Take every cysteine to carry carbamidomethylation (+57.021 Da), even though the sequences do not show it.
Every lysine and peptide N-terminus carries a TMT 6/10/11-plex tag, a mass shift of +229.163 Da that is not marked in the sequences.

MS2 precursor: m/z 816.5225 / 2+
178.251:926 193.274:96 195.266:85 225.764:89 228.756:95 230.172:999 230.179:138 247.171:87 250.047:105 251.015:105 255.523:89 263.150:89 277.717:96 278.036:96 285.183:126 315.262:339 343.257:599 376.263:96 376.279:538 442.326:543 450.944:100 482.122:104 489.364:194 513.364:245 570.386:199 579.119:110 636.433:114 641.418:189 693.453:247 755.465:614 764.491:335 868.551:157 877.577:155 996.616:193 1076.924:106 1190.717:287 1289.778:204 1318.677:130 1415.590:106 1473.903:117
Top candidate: LVAGANIAGFLK
Match confidence: 0.99
Monoisotopic mass: 1631.0176 Da
Explained intensity: 67%
Cleavages seen: 11 of 11
Source protein: Glutamate dehydrogenase (Dhaf_4852, B8G0B1)
Location: 422-433
Marked peaks: cleaved tag (230.172), a1 (315.262), b1 (343.257), y1 (376.279), b2 (442.326), y2 (489.364), b3 (513.364), b4 (570.386), y3 (636.433), b5 (641.418), y4 (693.453), b6 (755.465), y5 (764.491), b7 (868.551), y6 (877.577), b9 (996.616), y10 (1190.717), y11 (1289.778)

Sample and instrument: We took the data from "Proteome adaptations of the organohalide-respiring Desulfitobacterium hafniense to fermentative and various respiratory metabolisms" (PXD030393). Sample origin: Desulfitobacterium hafniense DCB-2. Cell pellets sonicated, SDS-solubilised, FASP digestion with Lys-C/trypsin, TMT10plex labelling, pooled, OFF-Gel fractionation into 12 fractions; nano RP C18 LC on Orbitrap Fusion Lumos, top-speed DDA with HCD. Protease: trypsin. Fragment spectra were generated by HCD and measured on Orbitrap Fusion Lumos.